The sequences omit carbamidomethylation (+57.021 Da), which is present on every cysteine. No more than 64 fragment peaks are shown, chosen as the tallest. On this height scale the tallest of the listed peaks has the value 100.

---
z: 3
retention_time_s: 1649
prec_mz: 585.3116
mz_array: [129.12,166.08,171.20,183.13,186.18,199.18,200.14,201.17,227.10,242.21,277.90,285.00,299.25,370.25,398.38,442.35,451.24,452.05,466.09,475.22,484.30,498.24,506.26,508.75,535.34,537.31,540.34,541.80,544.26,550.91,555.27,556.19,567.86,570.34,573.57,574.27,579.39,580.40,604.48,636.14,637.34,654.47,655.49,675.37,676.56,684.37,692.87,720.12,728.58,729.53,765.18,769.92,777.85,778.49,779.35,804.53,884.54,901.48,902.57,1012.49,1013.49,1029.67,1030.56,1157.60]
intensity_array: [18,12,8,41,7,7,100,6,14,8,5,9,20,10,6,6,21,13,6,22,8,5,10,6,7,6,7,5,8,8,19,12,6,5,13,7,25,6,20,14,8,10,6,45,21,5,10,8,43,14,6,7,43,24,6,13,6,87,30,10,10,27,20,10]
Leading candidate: AQVANLKQPEAESVNR (99%)
Chemical formula: C73H124N24O26
Calculated monoisotopic mass: 1752.9119 Da
Share of listed intensity explained: 65%
Bonds covered: 11 of 15
Observed mass: 1752.913 Da
Labelled peaks: b2-NH3 (183.13) | b2 (200.14) | b3 (299.25) | b4 (370.25) | y8-H2O^2 (442.35) | y8^2 (451.24) | y4 (475.22) | b5 (484.30) | y9-H2O^2 (506.26) | b10^2 (540.34) | y10-H2O^2 (570.34) | y5 (604.48) | y11^2 (636.14) | y6 (675.37) | y6 13C (676.56) | y12^2 (692.87) | y13^2 (728.58) | y14^2 (777.85) | y7 (804.53) | y8-NH3 (884.54) | y8 (901.48) | y8 13C (902.57) | y9-NH3 (1012.49) | y9 (1029.67) | y9 13C (1030.56) | y10 (1157.60)

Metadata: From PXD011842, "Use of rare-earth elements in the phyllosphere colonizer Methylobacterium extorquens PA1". Material from Methylorubrum extorquens PA1 was analysed. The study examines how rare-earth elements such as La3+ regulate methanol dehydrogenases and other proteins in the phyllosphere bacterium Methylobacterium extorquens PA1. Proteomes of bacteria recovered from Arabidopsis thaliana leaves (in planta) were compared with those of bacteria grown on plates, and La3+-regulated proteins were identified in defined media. Sample details: strain: PA1; material: bacterial cells; setting: in planta (Arabidopsis thaliana phyllosphere). For digestion, trypsin was used. Acquired on Orbitrap Fusion with HCD. Low-resolution MS/MS; allow 0.5 m/z on fragment masses.